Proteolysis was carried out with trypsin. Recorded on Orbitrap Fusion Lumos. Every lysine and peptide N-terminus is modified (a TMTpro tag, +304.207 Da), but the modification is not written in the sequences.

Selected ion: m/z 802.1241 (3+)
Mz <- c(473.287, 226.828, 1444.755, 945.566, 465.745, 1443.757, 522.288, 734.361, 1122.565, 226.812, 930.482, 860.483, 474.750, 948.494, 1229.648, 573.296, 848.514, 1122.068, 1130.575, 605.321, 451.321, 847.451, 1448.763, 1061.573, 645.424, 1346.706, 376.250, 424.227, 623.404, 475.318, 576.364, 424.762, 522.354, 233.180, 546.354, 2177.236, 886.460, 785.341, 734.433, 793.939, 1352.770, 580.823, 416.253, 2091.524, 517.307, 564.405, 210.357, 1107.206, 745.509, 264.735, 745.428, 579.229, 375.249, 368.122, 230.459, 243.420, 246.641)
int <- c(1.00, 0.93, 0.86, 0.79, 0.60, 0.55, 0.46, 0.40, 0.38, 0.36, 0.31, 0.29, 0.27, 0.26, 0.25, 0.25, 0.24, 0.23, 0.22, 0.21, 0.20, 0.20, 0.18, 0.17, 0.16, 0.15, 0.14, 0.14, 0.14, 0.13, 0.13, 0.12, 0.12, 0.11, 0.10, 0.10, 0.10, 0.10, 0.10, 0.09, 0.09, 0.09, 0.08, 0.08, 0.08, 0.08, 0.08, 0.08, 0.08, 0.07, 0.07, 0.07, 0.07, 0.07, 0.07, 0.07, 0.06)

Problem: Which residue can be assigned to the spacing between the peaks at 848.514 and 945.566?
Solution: A difference of 97.052 is observed; it matches proline (P), residue mass 97.053.

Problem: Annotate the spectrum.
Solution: 451.321 is y1+ +K | 522.354 is y2+ +A | 623.404 is y3+ +T | 848.514 is y5+ +PQ | 424.762 is y5++ | 945.566 is y6+ +P | 473.287 is y6++ | 605.321 is b3+ +DNA | 734.361 is b4+ +E | 847.451 is b5+ +I | 948.494 is b6+ +T | 1061.573 is b7+ +I | 1346.706 is b10+ +VGE | 734.433 is y4-NH3+ | 416.253 is y5-NH3++ | 930.482 is b6-H2O+

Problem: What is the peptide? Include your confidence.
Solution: DNAEITIVGELPPQTAK
Posterior probability: 99%